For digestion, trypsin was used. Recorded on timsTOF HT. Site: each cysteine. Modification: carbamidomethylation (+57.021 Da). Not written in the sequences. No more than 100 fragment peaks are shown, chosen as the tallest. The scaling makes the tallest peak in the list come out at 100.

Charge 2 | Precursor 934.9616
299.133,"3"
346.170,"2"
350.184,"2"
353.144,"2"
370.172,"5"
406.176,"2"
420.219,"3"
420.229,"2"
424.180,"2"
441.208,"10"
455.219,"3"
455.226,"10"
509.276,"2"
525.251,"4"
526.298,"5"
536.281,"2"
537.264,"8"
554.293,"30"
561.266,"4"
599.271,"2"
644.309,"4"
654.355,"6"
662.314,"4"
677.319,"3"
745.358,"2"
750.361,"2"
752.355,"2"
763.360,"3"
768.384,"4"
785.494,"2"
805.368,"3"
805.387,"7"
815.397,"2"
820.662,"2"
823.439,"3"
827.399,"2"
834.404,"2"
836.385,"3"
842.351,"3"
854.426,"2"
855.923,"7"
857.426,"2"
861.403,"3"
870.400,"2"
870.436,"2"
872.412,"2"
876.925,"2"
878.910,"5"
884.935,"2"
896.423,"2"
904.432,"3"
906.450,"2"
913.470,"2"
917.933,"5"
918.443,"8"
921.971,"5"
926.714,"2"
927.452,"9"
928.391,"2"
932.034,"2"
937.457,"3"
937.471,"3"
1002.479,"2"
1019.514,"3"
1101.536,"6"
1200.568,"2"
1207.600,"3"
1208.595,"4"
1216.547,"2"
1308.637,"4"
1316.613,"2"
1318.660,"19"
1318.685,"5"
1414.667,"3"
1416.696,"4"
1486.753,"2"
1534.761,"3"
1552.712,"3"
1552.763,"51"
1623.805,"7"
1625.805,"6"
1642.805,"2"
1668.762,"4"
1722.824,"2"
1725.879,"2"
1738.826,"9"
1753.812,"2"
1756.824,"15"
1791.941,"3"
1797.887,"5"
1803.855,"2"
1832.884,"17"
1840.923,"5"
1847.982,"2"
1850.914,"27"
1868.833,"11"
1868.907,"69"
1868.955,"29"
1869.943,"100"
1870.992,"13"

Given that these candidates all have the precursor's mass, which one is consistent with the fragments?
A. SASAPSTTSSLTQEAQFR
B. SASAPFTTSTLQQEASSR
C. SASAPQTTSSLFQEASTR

Choice B, SASAPFTTSTLQQEASSR. Looking at matched b and y ions, we get 3 for A, 12 for B and 3 for C.

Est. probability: 99%
Peak annotations:
- b4-H2O, 299.13
- y4, 420.22
- b6, 561.27
- b7-H2O, 644.31
- b7, 662.31
- y6, 677.32
- b8-H2O, 745.36
- b8, 763.36
- y14-NH3^2, 768.38
- y7, 805.39
- y16^2, 855.92
- y9-NH3, 1002.48
- y9, 1019.51
- y11, 1207.60
- y11 iso1, 1208.60
- y12, 1308.64
- y14-H2O, 1534.76
- y14, 1552.76
- y15, 1623.81
- parent, 1868.91